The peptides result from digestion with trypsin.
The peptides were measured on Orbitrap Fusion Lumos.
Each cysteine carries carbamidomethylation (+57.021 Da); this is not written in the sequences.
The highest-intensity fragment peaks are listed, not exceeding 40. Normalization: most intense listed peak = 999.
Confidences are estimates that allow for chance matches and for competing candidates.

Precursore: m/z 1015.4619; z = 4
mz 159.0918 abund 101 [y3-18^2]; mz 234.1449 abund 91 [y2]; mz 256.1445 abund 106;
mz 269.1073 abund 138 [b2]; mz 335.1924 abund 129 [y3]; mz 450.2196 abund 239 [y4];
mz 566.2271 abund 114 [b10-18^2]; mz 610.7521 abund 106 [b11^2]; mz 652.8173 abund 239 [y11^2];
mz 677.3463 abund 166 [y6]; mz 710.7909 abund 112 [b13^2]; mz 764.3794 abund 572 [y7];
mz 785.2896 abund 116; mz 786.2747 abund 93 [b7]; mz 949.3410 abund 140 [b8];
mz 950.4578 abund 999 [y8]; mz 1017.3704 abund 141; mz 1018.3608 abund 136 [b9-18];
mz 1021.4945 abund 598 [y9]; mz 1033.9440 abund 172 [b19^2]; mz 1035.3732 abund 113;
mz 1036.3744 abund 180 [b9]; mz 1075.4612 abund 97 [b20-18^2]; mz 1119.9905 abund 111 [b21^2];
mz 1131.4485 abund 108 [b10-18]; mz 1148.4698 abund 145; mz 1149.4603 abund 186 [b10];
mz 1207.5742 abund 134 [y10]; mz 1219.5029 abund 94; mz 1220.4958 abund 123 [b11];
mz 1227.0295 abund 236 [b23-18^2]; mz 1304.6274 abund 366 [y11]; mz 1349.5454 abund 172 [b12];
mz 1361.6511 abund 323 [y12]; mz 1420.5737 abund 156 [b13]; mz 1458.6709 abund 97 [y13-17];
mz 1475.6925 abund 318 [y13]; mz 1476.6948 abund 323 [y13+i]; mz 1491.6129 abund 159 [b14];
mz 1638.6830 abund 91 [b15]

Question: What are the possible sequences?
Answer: HMN(deam)ADTDYSIAEAAFNKGETAMTINGPWAWSNIDTSK
How sure: probable, 90%

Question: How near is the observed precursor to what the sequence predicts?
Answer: The calculated m/z equals 1015.4597; accordingly, the error equals +2.1 ppm.

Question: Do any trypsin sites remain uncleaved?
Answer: 1 left uncut: after K17.

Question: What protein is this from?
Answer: Maltose/maltodextrin-binding periplasmic protein (malE, P0AEX9, Escherichia coli), residues 229 to 265.

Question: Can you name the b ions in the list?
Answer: b2, b7, b8, b9, b10, b11, b12, b13, b14, b15, b19 and b21.